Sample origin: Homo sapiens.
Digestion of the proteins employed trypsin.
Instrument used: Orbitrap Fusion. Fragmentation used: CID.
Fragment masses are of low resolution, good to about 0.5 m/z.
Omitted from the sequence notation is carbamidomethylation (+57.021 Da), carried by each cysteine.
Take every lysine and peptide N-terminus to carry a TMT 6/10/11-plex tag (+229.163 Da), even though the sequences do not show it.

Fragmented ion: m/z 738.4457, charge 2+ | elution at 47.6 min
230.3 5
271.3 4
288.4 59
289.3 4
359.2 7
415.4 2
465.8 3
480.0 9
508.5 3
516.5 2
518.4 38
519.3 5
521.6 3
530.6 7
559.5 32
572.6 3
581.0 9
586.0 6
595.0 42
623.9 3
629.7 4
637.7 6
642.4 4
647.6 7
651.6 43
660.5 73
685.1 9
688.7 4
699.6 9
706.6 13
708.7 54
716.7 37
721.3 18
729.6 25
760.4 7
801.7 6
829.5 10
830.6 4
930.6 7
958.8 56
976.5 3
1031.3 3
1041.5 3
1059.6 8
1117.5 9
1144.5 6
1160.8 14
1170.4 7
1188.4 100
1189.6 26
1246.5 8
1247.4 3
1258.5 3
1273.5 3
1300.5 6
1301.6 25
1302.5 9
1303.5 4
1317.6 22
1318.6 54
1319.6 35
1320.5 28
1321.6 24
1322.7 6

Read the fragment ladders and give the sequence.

For the precursor at m/z 738.4457 in charge state 2+, the neutral mass is 1474.877 Da.

We read the y series from the C-terminus, starting from water plus a proton (19.018):
y2 288.4: +269.4 = a gap that could be L/I + R
y4 518.4: +230.0 = a gap that could be D + D, or E + T, or M + V
y6 760.4: +242.0 = a gap that could be E + L/I, or N + Q
y7 1117.5: +357.1 = K(+229.16)
What is left from the last y ion to MH+: 358.4 = E with the terminal +229.16

b ladder as read from the N-terminus, with a proton (1.007) as the base:
b1 359.2: +358.2 = E with the terminal +229.16
b2 716.7: +357.5 = K(+229.16)
b3 829.5: +112.8 = L/I
b4 958.8: +129.3 = E
b5 1059.6: +100.8 = T
b6 1188.4: +128.8 = E
b7 1301.6: +113.2 = L/I
MH+ minus water minus the last b ion: 156.3 = R

Peptide: EKIETELR | calculated mass: 1474.876 Da. Telling L from I takes more than these masses.

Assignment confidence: high
Peak annotations: {"y(2)": 288.4, "y(4)": 518.4, "y(6)": 760.4, "y(7)": 1117.5, "y(7)^2": 559.5, "b(1)": 359.2, "b(2)": 716.7, "b(3)": 829.5, "b(4)": 958.8, "b(4)^2": 480.0, "b(5)": 1059.6, "b(6)": 1188.4, "b(6)^2": 595.0, "b(7)": 1301.6, "b(7)^2": 651.6, "y(2)-17": 271.3, "b(2)-17": 699.6, "a(3)": 801.7, "a(4)": 930.6, "a(6)": 1160.8, "precursor-18^2": 729.6, "y(4)+i": 519.3, "b(3)+i": 830.6, "b(6)+i": 1189.6, "b(7)+i": 1302.5}